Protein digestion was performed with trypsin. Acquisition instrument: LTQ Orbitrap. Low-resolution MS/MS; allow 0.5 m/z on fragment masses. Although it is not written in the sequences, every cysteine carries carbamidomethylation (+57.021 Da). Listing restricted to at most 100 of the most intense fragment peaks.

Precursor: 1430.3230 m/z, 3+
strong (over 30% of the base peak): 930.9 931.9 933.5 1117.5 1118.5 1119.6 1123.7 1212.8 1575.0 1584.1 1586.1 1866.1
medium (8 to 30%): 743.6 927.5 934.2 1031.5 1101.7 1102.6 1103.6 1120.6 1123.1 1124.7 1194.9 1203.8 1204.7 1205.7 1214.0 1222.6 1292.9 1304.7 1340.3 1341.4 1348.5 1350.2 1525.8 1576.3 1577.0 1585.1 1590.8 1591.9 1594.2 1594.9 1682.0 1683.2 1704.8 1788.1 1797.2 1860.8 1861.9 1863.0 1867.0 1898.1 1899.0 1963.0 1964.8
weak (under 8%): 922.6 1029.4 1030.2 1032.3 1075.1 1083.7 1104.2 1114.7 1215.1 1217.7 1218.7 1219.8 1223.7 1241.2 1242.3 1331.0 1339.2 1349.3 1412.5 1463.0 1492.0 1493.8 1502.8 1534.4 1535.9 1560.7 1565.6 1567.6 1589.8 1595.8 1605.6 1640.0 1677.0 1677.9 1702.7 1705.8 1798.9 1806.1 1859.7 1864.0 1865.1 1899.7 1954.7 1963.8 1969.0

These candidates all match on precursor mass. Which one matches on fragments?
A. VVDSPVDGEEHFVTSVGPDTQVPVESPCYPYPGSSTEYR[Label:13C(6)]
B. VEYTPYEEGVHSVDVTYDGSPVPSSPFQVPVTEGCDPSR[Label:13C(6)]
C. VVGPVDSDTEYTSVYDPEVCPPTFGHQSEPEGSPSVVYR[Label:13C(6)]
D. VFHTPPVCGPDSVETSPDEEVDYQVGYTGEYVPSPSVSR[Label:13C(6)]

The answer is B.

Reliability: 99%
Labelled peaks:
927.5 → y(8)+
933.5 → y(17)++
1031.5 → y(19)++
1103.6 → y(21)++
1114.7 → b(20)++
1123.7 → y(10)+
1124.7 → y(10)+ 13C
1203.8 → b(22)-H2O++
1205.7 → y(11)-NH3+
1212.8 → b(22)++
1304.7 → b(11)+
1339.2 → b(25)-H2O++
1348.5 → b(25)++
1534.4 → b(28)++
1575.0 → b(29)-H2O++
1584.1 → b(29)++
1594.9 → y(14)+
1595.8 → y(14)+ 13C
1640.0 → y(31)++
1677.0 → a(15)+
1682.0 → y(15)+
1704.8 → y(32)++ or b(15)+
1788.1 → b(33)-H2O++ or b(16)-H2O+
1797.2 → b(33)++
1806.1 → b(16)+
1866.1 → y(17)+
1867.0 → y(17)+ 13C
1899.0 → y(35)++
1963.0 → b(36)++
1969.0 → b(17)+